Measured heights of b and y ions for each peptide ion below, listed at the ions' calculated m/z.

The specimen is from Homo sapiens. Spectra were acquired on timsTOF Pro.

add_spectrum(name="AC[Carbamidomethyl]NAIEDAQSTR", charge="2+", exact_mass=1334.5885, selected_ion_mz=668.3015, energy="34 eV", mz=np.array([491.257, 530.239, 562.294, 677.321, 806.364, 919.448, 990.485, 1104.528]), intensity=np.array([56, 27, 25, 48, 100, 40, 66, 44]), annotation=["y(4)", "b(5)", "y(5)", "y(6)", "y(7)", "y(8)", "y(9)", "y(10)"])

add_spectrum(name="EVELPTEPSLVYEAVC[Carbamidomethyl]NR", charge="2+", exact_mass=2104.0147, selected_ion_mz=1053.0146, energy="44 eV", mz=np.array([358.161, 449.193, 471.245, 619.298, 748.341, 798.388, 911.404, 1307.641, 1557.768]), intensity=np.array([79, 100, 83, 84, 41, 89, 79, 63, 82]), annotation=["b(3)", "y(3)", "b(4)", "y(5)", "y(6)", "b(7)", "y(7)", "y(11)", "b(14)"])

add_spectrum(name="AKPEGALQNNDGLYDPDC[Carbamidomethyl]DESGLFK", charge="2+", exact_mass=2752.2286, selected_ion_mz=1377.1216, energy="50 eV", mz=np.array([667.377, 680.361, 795.388, 955.419, 1023.522, 1138.549, 1167.499, 1558.673, 1586.745]), intensity=np.array([48, 74, 72, 92, 48, 100, 35, 31, 41]), annotation=["b(7)", "y(6)", "y(7)", "y(8)", "b(10)", "b(11)", "y(10)", "y(13)", "b(15)"])

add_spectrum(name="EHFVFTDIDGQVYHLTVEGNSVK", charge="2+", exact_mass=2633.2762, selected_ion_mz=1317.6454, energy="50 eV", mz=np.array([633.320, 660.314, 833.436, 876.389, 946.520, 989.473, 1104.500]), intensity=np.array([80, 90, 41, 96, 57, 100, 18]), annotation=["y(6)", "b(5)", "y(8)", "b(7)", "y(9)", "b(8)", "b(9)"])